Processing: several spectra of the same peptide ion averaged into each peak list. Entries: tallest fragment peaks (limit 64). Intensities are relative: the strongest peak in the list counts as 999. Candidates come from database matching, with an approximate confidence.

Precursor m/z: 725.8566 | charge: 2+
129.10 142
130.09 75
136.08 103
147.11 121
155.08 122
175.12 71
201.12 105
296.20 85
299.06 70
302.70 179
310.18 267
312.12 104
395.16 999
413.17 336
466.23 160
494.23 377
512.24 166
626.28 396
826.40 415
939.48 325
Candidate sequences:
#1 Q(pyro)EATVITVGGSDYK 0.99
Calculated mass: 1449.6987 Da | Residues whose order the peaks leave open: Q1-A3, T7-V8, S11-D12
Matched peaks: 129.10 is y1-H2O; 130.09 is y1-NH3; 136.08 is imm(Y); 147.11 is y1; 201.12 is int(TV); 310.18 is y2; 312.12 is b3; 395.16 is b4-H2O; 413.17 is b4; 494.23 is b5-H2O; 512.24 is b5; 626.28 is y6; 826.40 is y8; 939.48 is b10

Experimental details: The analysed material came from Escherichia coli. The spectra were recorded with HCD fragmentation.